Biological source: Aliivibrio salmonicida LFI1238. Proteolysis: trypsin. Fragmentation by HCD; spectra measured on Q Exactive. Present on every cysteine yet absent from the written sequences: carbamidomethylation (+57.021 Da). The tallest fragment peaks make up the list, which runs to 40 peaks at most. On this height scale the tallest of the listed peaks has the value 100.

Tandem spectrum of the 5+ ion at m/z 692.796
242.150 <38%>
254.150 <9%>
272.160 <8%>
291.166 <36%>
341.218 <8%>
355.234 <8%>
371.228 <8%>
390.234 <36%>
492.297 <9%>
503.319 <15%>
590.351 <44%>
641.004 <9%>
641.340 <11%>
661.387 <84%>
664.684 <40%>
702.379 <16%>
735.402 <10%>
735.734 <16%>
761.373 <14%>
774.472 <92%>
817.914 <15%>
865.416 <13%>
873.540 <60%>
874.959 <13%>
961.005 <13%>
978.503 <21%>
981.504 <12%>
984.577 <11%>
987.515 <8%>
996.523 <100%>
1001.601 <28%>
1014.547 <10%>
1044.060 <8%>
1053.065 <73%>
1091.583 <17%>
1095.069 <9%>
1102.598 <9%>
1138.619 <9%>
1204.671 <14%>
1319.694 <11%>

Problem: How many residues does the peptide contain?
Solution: 35 amino acid residues.

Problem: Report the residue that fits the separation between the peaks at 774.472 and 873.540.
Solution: The interval measures 99.068 and matches valine (V), residue mass 99.068.

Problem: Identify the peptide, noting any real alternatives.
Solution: IGAENSGHVILLDKVTTGDAIVAALQVIASIVGSK
Chance of being right: 99%
Not ruled out: none

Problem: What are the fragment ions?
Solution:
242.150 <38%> b3
254.150 <9%> int IAS-H2O
272.160 <8%> int IAS
291.166 <36%> y3
341.218 <8%> int LQV
355.234 <8%> int AIVA
371.228 <8%> int VIAS
390.234 <36%> y4
492.297 <9%> y10-H2O(2+)
503.319 <15%> y5
590.351 <44%> y6
641.004 <9%> b19(3+)
641.340 <11%> b19(3+) isotope
661.387 <84%> y7
664.684 <40%> b20(3+)
702.379 <16%> b21(3+)
735.402 <10%> b22(3+)
735.734 <16%> b22(3+) isotope
761.373 <14%> ?
774.472 <92%> y8
817.914 <15%> ?
865.416 <13%> b9
873.540 <60%> y9
874.959 <13%> ?
961.005 <13%> b19(2+)
978.503 <21%> b10
981.504 <12%> ?
984.577 <11%> y10-NH3
987.515 <8%> b20-H2O(2+)
996.523 <100%> b20(2+)
1001.601 <28%> y10
1014.547 <10%> ?
1044.060 <8%> b21-H2O(2+)
1053.065 <73%> b21(2+)
1091.583 <17%> b11
1095.069 <9%> ?
1102.598 <9%> b22(2+)
1138.619 <9%> ?
1204.671 <14%> b12
1319.694 <11%> b13

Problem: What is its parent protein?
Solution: Phosphoglucosamine mutase (glmM, B6END8), residues 322 to 356.

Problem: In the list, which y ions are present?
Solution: y3, y4, y5, y6, y7, y8, y9 and y10.

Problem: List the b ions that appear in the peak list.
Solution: b3, b9, b10, b11, b12, b13, b19, b20, b21 and b22.